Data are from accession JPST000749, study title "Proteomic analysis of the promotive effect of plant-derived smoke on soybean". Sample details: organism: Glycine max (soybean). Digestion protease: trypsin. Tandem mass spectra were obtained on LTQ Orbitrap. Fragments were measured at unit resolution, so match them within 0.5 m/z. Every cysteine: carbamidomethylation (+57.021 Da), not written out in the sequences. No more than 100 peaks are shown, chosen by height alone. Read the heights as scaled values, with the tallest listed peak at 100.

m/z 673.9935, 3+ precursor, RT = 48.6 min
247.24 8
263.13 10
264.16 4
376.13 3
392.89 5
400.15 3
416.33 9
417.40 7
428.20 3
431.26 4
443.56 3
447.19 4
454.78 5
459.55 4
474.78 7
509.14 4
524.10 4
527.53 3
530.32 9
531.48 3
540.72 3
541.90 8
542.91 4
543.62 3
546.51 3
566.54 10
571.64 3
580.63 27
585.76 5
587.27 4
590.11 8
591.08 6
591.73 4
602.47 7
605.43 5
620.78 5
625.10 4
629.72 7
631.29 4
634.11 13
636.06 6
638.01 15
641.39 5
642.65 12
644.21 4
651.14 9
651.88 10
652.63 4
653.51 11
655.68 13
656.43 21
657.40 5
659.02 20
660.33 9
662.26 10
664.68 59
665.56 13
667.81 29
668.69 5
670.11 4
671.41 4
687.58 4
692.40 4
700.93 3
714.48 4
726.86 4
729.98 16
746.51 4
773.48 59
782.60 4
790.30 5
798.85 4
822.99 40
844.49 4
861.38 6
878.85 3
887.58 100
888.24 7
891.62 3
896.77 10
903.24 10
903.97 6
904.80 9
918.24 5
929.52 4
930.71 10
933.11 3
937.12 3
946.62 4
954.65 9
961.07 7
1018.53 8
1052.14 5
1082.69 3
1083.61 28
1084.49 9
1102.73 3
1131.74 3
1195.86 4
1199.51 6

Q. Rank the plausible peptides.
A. VFEVSLADLQGDEDHAFK
Confidence in the match: firm, 99%

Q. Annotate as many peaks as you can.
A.
* 729.98 = y(13)^2
* 773.48 = y(14)^2 +S
* 822.99 = y(15)^2 +V
* 887.58 = y(16)^2 +E
* 961.07 = y(17)^2 +F
* 247.24 = b(2) +VF
* 376.13 = b(3) +E
* 580.63 = b(11)^2 or y(10)^2
* 638.01 = y(11)^2 or b(12)^2
* 664.68 = y(12)-18^2 or y(12)-17^2

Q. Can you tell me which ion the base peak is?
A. The m/z 887.58 peak is y(16)^2, meaning the last 16 residues (EVSLADLQGDEDHAFK), charge 2+.

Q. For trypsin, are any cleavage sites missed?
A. The peptide contains none.

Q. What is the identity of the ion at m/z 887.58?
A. The annotation at m/z 887.58 is y(16)^2, which stands for the last 16 residues (EVSLADLQGDEDHAFK), charge 2+.

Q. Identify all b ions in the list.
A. b2 and b3.